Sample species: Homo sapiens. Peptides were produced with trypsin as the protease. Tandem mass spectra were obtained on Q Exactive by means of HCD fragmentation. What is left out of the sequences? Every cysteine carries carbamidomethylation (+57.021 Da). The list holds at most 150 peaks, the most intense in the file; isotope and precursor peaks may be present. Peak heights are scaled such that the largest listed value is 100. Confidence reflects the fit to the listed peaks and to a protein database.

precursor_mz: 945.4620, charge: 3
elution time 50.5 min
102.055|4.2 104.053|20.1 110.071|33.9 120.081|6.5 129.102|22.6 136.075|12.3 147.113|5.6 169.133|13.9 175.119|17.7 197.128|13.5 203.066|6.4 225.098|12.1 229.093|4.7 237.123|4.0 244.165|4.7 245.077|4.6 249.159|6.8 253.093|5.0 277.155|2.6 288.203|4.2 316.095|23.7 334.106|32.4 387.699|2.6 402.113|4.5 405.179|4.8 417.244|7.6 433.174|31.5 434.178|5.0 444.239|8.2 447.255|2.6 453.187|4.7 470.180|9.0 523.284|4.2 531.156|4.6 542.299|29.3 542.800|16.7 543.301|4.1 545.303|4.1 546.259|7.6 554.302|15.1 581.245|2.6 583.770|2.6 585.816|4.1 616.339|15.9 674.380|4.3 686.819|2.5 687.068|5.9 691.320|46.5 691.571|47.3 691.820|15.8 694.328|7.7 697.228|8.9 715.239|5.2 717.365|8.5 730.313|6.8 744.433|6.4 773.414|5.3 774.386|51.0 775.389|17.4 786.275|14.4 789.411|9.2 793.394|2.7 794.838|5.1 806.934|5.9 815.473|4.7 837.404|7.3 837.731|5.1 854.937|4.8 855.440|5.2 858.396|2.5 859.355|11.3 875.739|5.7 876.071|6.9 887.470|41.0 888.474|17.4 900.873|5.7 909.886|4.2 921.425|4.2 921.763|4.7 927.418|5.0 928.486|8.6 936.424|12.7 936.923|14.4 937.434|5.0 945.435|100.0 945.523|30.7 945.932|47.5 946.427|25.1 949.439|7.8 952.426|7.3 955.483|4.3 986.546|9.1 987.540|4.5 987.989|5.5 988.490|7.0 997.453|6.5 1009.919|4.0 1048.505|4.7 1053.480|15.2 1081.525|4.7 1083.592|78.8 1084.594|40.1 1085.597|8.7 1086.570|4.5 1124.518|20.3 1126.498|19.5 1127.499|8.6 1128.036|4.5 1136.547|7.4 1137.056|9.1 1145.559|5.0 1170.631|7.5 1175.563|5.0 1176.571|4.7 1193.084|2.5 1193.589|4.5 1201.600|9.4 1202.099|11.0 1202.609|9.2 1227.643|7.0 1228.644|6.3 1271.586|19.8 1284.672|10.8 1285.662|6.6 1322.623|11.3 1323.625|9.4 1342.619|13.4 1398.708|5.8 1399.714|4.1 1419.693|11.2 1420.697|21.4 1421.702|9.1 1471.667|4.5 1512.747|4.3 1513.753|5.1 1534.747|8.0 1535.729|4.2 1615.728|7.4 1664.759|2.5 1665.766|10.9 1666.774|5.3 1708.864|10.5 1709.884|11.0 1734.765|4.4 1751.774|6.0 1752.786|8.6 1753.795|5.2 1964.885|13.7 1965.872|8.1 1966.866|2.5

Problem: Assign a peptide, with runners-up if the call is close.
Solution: DSMVIQWHEPVNNGGSPVIGYHLER 99%

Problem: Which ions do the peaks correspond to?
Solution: immonium E (102.055); immonium M (104.053); immonium H (110.071); immonium Y (136.075); internal PV-CO (169.133); y1+ (175.119); internal PV (197.128); b2+ (203.066); internal NN (229.093); b3-H2O+ (316.095); b3+ (334.106); y6++ (387.699); a4+ (405.179); y3+ (417.244); b4+ (433.174); b4+ iso1 (434.178); y7++ (444.239); internal WHE (453.187); y9++ (542.299); y9++ iso1 (542.800); y9++ iso2 (543.301); b5+ (546.259); y4+ (554.302); internal QWHE (581.245); y10++ (585.816); y5+ (717.365); y6+ (774.386); y6+ iso1 (775.389); y16++ (854.937); y16++ iso1 (855.440); y7+ (887.470); y7+ iso1 (888.474); y8+ (986.546); y18++ (987.989); y18++ iso1 (988.490); b8+ (997.453); y9+ (1083.592); y9+ iso1 (1084.594); y9+ iso2 (1085.597); b9+ (1126.498); b9+ iso1 (1127.499); y20-NH3++ (1136.547); y20-NH3++ iso1 (1137.056); y10+ (1170.631); y21-NH3++ (1193.084); y21-NH3++ iso1 (1193.589); y21++ (1201.600); y21++ iso1 (1202.099); y21++ iso2 (1202.609); y11+ (1227.643); y11+ iso1 (1228.644); y12+ (1284.672); b11+ (1322.623); b11+ iso1 (1323.625); y13+ (1398.708); y13+ iso1 (1399.714); y14+ (1512.747); y14+ iso1 (1513.753); y16+ (1708.864); b16+ (1751.774); b16+ iso1 (1752.786); b16+ iso2 (1753.795)
Probable second peptide in the scan: LYGSEAFATDFQDSAAAK [z=2] - y1+ (147.113); b2+ (277.155); y5+ (447.255); y8+ (837.404); y10+ (1053.480); y11+ (1124.518); y12+ (1271.586); y13+ (1342.619); y14+ (1471.667); y16+ (1615.728)